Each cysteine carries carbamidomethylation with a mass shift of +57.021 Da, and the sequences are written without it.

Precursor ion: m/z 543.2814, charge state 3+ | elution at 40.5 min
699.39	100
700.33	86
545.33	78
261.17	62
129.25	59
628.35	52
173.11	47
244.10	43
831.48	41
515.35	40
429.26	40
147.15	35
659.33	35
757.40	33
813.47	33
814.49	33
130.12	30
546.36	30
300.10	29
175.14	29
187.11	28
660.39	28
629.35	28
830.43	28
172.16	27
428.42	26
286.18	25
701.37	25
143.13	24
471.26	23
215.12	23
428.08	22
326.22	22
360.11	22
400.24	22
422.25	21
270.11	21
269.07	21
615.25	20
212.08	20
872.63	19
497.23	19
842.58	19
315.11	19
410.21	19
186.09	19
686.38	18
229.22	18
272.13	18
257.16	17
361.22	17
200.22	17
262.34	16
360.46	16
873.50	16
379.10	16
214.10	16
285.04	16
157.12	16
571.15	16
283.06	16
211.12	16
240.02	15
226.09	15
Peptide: DGVKDIAVGNNGQVNK
Match confidence: almost certain
Lower-ranked matches: none
PTMs: none; Elemental formula: C67H114N22O25; Mass error: -6.2 ppm; Backbone bonds with an ion: 15 of 15; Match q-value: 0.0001; Protein match: VCBS repeat-containing protein (AB1Y20_021665, A0AB34JKC1); Organism: Prymnesium parvum; Measured neutral mass: 1626.822 Da; Stretches of unproven order: none
Peak labels: 699.39 [b7+]; 545.33 [y5+]; 261.17 [y2+]; 628.35 [b6+]; 173.11 [b2+]; 244.10 [a3+]; 515.35 [b5+]; 147.15 [y1+]; 659.33 [y6+]; 757.40 [y15++]; 546.36 [y5+ isotope]; 629.35 [b6+ isotope]; 830.43 [y8+]; 428.42 [b9++]; 471.26 [y4-NH3+]; 360.11 [y3+]; 400.24 [b4+]; 497.23 [b5-H2O+]; 272.13 [b3+]; 571.15 [b12++]

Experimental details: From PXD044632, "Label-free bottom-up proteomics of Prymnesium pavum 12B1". The material is from Prymnesium parvum. Peptides were generated by digestion with trypsin. The instrument in this experiment was Orbitrap Fusion; ions were fragmented by HCD. Low-resolution MS/MS; allow 0.5 m/z on fragment masses.